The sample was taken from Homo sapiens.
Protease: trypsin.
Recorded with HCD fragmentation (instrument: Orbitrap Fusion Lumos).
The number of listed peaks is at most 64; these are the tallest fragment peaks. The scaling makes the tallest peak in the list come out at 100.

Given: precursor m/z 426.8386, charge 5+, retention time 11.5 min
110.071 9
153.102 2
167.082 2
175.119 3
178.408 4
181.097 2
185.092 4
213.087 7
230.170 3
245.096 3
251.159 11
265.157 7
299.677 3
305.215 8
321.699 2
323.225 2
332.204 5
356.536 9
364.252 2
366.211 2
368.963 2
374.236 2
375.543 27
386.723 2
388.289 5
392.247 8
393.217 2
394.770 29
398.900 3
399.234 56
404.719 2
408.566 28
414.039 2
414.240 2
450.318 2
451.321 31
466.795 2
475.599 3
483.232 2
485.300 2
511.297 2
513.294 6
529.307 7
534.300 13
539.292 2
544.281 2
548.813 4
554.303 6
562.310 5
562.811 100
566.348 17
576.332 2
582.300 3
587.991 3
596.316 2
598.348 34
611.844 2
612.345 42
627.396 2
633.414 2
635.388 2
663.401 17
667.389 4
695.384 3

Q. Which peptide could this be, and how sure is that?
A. [TMTpro]-SHLGRPDGVPM[Oxidation]PDK[TMTpro] (fairly high)

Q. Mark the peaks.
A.
110.071 → Imm-H
185.092 → int(PD-CO)
213.087 → int(PD)
245.096 → int(PM[Oxidation])
265.157 → b2++
305.215 → whole tag
321.699 → b3++
332.204 → y3++
356.536 → b7+++
364.252 → a1+
375.543 → b8+++
392.247 → b1+
408.566 → b9+++
414.039 → p-CH4SO^5
414.240 → p-CH4SO^5 isotope
451.321 → y1+
511.297 → b2-H2O+
529.307 → b2+
534.300 → b7++
554.303 → b8-NH3++
562.811 → b8++
566.348 → y2+
612.345 → b9++
663.401 → y3+

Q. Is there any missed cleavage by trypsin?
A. Zero.

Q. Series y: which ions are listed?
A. y1, y2 and y3.

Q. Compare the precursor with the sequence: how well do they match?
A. The theoretical m/z is 426.8382, which gives an error of +0.8 ppm.

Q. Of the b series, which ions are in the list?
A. b1, b2, b3, b7, b8 and b9.